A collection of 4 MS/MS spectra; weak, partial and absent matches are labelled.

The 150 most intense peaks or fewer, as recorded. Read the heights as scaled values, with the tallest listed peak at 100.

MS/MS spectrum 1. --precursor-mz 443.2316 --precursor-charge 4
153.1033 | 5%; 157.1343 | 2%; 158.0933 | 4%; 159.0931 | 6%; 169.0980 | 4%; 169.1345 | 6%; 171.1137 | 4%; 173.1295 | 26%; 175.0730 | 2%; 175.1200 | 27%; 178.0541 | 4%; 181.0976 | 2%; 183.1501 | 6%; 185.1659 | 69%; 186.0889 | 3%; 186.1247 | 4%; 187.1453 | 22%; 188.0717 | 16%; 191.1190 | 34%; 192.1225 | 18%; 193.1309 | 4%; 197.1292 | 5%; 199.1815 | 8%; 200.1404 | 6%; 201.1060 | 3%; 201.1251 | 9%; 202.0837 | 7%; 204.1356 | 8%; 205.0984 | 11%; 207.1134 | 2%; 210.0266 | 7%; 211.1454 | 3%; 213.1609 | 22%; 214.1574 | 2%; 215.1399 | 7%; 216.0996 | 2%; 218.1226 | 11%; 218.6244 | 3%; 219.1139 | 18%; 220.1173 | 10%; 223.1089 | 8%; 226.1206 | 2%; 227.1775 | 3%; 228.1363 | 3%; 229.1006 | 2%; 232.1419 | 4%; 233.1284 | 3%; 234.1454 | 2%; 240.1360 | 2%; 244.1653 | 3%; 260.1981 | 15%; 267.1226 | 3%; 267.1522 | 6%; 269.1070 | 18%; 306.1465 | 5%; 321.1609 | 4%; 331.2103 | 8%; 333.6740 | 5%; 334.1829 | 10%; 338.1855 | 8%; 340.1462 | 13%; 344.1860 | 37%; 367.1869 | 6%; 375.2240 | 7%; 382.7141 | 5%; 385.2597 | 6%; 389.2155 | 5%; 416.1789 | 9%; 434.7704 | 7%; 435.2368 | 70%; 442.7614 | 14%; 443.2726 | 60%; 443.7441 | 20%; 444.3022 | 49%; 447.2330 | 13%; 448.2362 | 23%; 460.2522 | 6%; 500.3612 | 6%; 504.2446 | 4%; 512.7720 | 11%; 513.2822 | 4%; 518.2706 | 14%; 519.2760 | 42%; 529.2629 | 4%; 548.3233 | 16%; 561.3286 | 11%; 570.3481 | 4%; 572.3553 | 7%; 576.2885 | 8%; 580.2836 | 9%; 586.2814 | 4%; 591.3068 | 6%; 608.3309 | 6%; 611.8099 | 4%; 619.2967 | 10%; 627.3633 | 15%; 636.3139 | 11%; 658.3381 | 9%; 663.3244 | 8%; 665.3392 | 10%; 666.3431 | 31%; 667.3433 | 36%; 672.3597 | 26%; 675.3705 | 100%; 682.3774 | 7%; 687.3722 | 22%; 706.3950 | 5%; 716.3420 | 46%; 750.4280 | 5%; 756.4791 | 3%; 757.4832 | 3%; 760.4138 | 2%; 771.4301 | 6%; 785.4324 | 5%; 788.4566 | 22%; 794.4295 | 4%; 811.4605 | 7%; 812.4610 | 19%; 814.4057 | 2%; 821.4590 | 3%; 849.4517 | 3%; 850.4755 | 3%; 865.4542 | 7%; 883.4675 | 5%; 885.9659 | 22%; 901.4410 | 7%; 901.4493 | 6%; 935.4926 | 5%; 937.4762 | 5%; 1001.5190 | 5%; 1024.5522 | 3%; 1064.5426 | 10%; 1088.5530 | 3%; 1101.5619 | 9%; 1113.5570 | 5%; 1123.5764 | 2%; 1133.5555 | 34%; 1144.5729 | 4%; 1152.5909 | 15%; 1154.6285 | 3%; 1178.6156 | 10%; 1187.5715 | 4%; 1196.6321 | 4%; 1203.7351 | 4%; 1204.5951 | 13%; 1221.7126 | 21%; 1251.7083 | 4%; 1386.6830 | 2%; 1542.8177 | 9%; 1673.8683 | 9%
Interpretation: MHAPGK[Carbamidomethyl]GLSQSALPYR (65%)
Fragment annotation: {"158.0933": "y1-NH3", "175.1200": "y1", "218.1226": "y3^2", "218.6244": "y3^2 iso1", "269.1070": "b2", "321.1609": "y2-NH3", "338.1855": "y2", "340.1462": "b3", "435.2368": "y3", "548.3233": "y4", "576.2885": "b11^2", "611.8099": "b12^2", "706.3950": "y6", "849.4517": "b8", "1064.5426": "b10", "1133.5555": "b11-H2O", "1204.5951": "b12-H2O"}

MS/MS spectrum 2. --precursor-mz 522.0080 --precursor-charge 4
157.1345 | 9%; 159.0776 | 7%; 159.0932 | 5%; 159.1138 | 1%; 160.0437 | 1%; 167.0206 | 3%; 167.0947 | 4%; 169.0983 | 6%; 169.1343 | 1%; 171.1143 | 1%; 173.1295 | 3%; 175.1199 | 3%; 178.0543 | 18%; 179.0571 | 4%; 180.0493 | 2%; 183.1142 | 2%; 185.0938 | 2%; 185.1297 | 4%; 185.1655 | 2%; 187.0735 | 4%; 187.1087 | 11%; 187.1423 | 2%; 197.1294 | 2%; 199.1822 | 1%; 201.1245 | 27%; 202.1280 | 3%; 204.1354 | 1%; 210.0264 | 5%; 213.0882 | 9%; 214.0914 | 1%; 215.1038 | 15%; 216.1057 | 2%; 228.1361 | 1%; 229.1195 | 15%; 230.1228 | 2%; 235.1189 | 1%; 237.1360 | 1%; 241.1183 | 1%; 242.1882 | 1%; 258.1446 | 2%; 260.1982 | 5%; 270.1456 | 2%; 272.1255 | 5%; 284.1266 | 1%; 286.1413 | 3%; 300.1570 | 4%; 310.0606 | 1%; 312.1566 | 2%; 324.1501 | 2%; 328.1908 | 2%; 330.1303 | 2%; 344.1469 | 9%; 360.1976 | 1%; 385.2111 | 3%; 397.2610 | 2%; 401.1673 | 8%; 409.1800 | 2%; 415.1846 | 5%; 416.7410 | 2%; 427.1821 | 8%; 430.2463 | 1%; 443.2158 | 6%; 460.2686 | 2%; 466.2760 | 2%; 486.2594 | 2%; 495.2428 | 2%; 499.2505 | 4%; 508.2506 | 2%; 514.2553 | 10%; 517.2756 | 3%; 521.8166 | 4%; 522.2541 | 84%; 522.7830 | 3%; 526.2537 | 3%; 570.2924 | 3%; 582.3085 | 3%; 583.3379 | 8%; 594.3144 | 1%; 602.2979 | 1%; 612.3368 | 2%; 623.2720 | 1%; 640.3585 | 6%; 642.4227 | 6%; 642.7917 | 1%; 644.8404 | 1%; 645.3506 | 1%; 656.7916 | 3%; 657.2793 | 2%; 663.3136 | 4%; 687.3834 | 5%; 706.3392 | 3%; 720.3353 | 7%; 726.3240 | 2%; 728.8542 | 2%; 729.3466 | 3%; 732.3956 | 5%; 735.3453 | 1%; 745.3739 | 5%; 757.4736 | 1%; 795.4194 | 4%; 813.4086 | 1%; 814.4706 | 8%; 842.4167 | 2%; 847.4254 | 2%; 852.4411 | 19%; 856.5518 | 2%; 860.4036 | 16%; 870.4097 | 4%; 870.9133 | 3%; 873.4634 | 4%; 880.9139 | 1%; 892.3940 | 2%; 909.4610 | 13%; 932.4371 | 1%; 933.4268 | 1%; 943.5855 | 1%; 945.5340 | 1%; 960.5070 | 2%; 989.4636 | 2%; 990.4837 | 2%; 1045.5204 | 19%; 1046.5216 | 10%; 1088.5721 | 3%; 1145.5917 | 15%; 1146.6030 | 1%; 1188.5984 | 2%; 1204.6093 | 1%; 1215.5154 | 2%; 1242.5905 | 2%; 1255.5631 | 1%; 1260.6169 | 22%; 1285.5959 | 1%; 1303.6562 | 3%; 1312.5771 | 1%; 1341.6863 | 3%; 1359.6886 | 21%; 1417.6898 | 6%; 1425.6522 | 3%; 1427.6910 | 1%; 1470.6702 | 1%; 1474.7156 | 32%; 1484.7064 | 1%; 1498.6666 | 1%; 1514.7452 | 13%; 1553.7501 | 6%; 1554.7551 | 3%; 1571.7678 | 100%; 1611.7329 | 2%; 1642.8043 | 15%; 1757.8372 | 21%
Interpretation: VDIDAPDVDVH[Carbamidomethyl]GPDWHLK (45%); alternatively VDIDAPDVD[Carbamidomethyl]VHGPDWHLK (15%); alternatively VDIDAPDVDVHGPD[Carbamidomethyl]WHLK (5%)
The peaks do not settle the modification site.
Fragment annotation, taking the likeliest candidate: {"159.0776": "int(DA-CO)", "159.0932": "immonium W", "169.0983": "int(AP)", "185.0938": "int(PD-CO)", "187.0735": "int(DA)", "187.1087": "a2", "201.1245": "int(DI-CO)", "202.1280": "int(DI-CO) iso1", "213.0882": "int(PD)", "214.0914": "int(PD) iso1", "215.1038": "b2", "216.1057": "b2 iso1", "229.1195": "int(DI)", "230.1228": "int(DI) iso1", "242.1882": "y2-H2O", "260.1982": "y2", "284.1266": "int(DAP)", "300.1570": "int(IDA)", "312.1566": "int(PDV)", "324.1501": "int(WH)", "328.1908": "b3", "330.1303": "int(DVD)", "344.1469": "int(DID)", "397.2610": "y3", "415.1846": "int(DIDA)", "427.1821": "int(PDVD)", "443.2158": "b4", "486.2594": "a5", "508.2506": "int(VDVH[Carbamidomethyl])", "514.2553": "b5", "526.2537": "int(PDVDV)", "583.3379": "y4", "720.3353": "int(PDVDVH[Carbamidomethyl])", "728.8542": "y12-H2O^2", "729.3466": "y12-NH3^2", "795.4194": "y6", "852.4411": "y7", "870.4097": "y15-H2O^2", "870.9133": "y15-H2O^2 iso1", "1145.5917": "y9", "1146.6030": "y9 iso1", "1260.6169": "y10", "1341.6863": "y11-H2O", "1359.6886": "y11", "1474.7156": "y12", "1553.7501": "y13-H2O", "1554.7551": "y13-H2O iso1", "1571.7678": "y13", "1642.8043": "y14", "1757.8372": "y15"}

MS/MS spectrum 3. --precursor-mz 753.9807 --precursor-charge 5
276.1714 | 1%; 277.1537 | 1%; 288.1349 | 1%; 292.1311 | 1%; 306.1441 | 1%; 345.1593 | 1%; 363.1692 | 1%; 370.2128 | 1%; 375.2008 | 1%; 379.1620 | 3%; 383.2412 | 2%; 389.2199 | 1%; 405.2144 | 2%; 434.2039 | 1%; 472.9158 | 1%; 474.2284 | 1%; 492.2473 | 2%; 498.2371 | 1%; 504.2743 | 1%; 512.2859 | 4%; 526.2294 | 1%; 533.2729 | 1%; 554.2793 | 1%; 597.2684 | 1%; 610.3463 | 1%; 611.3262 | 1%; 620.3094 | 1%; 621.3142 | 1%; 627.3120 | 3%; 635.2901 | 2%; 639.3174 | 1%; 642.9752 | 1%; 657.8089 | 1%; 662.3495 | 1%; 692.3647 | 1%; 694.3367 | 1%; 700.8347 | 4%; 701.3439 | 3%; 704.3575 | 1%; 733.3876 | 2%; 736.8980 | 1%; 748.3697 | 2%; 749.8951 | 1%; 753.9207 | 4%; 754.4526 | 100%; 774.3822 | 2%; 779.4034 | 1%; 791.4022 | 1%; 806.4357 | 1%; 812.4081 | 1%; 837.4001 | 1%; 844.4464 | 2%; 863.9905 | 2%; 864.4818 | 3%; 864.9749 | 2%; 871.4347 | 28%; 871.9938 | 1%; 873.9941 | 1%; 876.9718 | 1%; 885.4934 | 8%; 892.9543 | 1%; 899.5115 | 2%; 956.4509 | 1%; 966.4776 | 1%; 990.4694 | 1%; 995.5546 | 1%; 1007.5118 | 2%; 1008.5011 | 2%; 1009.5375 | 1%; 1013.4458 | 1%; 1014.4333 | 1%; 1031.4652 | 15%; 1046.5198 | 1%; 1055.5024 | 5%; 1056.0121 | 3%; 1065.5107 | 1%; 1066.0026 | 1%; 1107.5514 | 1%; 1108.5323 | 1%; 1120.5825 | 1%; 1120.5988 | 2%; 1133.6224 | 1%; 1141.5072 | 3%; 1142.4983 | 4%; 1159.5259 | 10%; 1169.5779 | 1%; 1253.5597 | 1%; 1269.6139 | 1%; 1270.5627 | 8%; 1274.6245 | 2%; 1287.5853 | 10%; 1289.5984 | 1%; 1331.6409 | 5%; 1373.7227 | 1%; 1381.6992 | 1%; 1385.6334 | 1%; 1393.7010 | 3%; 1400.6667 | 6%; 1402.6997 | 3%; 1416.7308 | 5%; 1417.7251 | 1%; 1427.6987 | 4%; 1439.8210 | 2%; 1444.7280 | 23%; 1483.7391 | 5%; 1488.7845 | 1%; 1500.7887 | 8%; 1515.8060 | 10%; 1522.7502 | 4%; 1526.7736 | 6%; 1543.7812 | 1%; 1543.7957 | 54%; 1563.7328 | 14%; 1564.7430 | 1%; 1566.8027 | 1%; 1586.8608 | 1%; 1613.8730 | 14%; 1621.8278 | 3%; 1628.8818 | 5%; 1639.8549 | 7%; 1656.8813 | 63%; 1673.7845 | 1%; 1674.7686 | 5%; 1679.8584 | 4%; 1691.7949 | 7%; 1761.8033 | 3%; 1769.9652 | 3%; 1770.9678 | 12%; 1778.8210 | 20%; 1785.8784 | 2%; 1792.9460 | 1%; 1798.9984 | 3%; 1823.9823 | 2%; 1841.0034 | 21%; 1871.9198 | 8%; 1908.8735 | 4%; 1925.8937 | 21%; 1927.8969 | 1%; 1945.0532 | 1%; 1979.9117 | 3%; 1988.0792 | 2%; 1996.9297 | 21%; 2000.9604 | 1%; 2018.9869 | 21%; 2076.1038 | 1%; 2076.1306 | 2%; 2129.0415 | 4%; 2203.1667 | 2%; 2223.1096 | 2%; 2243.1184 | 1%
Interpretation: FKDLGEEHFK[Carbamyl]GLVLIAFSQYLQQC[Carbamidomethyl]PFDEHVK (80%)
Fragment annotation: {"276.1714": "b2", "277.1537": "int(YL)", "288.1349": "int(AFS-H2O)", "292.1311": "int(QY)", "306.1441": "int(AFS)", "345.1593": "int(FSQ-H2O)", "363.1692": "int(FSQ)", "370.2128": "int(LQQ)", "379.1620": "int(SQY)", "383.2412": "y3", "405.2144": "int(QYL)", "434.2039": "int(AFSQ)", "492.2473": "int(SQYL)", "512.2859": "y4", "526.2294": "int(FSQY)", "533.2729": "int(QYLQ)", "627.3120": "y5", "635.2901": "y10-H2O^2", "657.8089": "b11-NH3^2", "700.8347": "y11^2", "774.3822": "y6", "837.4001": "y13-H2O^2", "871.4347": "y7", "876.9718": "b15-NH3^2", "885.4934": "b15^2", "956.4509": "b8", "1013.4458": "y8-H2O", "1014.4333": "y8-NH3", "1031.4652": "y8", "1055.5024": "y17^2", "1056.0121": "y17^2 iso1", "1141.5072": "y9-H2O", "1142.4983": "y9-NH3", "1159.5259": "y9", "1270.5627": "y10-NH3", "1274.6245": "b10", "1287.5853": "y10", "1331.6409": "b11", "1400.6667": "y11", "1416.7308": "a12", "1417.7251": "a12 iso1", "1427.6987": "b12-NH3", "1444.7280": "b12", "1515.8060": "a13", "1526.7736": "b13-NH3", "1543.7957": "b13", "1563.7328": "y12", "1564.7430": "y12 iso1", "1628.8818": "a14", "1639.8549": "b14-NH3", "1656.8813": "b14", "1673.7845": "y13-H2O", "1674.7686": "y13-NH3", "1691.7949": "y13", "1761.8033": "y14-NH3", "1769.9652": "b15", "1778.8210": "y14", "1823.9823": "b16-NH3", "1841.0034": "b16", "1908.8735": "y15-NH3", "1925.8937": "y15", "1979.9117": "y16-NH3", "1988.0792": "b17", "1996.9297": "y16", "2203.1667": "b19", "2223.1096": "y18"}

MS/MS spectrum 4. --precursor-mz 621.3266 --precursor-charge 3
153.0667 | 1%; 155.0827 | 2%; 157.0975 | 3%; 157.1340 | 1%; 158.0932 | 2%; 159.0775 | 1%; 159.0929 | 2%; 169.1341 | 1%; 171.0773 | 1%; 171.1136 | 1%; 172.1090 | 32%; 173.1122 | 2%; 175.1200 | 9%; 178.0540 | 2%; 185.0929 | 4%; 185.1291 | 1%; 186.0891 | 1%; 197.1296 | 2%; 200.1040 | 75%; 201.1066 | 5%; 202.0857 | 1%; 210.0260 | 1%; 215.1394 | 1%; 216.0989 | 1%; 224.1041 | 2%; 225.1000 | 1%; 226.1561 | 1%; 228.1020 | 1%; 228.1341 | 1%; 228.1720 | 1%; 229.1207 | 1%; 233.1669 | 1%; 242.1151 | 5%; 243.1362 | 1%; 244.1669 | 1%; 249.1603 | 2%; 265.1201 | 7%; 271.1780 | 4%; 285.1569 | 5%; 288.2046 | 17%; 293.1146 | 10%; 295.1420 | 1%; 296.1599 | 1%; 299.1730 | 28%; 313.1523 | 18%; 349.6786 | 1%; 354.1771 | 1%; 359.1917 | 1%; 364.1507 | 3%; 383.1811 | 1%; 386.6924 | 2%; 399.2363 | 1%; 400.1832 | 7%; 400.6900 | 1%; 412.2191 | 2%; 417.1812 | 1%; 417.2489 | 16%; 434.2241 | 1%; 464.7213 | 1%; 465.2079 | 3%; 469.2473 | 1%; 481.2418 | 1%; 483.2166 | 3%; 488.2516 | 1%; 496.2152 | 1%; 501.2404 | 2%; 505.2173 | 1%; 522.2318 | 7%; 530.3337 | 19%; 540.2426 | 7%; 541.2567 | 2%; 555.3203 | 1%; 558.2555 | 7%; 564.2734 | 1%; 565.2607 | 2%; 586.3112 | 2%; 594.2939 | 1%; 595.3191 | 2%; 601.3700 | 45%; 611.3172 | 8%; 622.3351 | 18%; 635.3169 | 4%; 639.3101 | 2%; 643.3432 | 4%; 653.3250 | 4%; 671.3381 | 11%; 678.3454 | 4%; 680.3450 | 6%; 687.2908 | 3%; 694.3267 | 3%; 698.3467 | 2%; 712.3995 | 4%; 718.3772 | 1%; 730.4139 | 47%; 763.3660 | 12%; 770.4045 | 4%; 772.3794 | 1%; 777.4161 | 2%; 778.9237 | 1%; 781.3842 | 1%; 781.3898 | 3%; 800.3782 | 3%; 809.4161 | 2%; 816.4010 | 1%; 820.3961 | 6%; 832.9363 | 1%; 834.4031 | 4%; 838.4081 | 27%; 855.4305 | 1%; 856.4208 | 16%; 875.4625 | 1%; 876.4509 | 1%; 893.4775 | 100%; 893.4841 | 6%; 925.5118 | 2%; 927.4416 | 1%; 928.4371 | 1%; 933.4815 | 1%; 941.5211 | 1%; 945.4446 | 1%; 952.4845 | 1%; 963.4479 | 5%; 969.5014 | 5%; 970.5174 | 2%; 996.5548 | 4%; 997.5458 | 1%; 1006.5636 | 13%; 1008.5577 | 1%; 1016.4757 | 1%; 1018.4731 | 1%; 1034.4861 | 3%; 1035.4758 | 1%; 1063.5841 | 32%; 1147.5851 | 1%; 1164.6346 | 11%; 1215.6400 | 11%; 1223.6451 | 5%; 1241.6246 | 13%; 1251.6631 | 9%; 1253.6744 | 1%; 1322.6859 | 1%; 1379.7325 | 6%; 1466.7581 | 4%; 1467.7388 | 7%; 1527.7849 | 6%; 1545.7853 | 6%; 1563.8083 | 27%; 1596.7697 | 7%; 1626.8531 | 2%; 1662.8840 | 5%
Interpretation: [Carbamidomethyl]-AAVPSGASTGIYEALELR (65%)
Fragment annotation: {"157.0975": "int(PS-CO)", "157.1340": "int(AL-CO)", "158.0932": "y1-NH3", "159.0775": "int(AS)", "169.1341": "int(VP-CO)", "171.1136": "int(AV)", "172.1090": "a2", "173.1122": "a2 iso1", "175.1200": "y1", "185.0929": "int(PS)", "185.1291": "int(AL)", "197.1296": "int(VP)", "200.1040": "b2", "201.1066": "b2 iso1", "215.1394": "int(LE-CO)", "216.0989": "int(SGA)", "224.1041": "int(PSG-H2O)", "242.1151": "int(PSG)", "243.1362": "int(LE)", "265.1201": "int(YE-CO)", "271.1780": "a3", "288.2046": "y2", "293.1146": "int(YE)", "299.1730": "b3", "313.1523": "int(PSGA)", "359.1917": "int(STGI)", "364.1507": "int(YEA)", "399.2363": "y3-H2O", "400.1832": "int(PSGAS)", "417.2489": "y3", "530.3337": "y4", "601.3700": "y5", "611.3172": "b7", "680.3450": "b8-H2O", "698.3467": "b8", "712.3995": "y6-H2O", "730.4139": "y6", "781.3842": "b9-H2O", "838.4081": "b10-H2O", "856.4208": "b10", "875.4625": "y7-H2O", "876.4509": "y7-NH3", "893.4775": "y7", "969.5014": "b11", "1006.5636": "y8", "1063.5841": "y9", "1164.6346": "y10", "1251.6631": "y11", "1379.7325": "y13", "1466.7581": "y14", "1563.8083": "y15", "1662.8840": "y16"}

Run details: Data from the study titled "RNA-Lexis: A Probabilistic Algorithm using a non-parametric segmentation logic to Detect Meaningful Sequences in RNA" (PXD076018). Species sampled: Homo sapiens. Protein cleavage by trypsin. MS instrument: Orbitrap Exploris 480. Processing: isotope clusters collapsed and converted to charge 1; other peaks left as measured.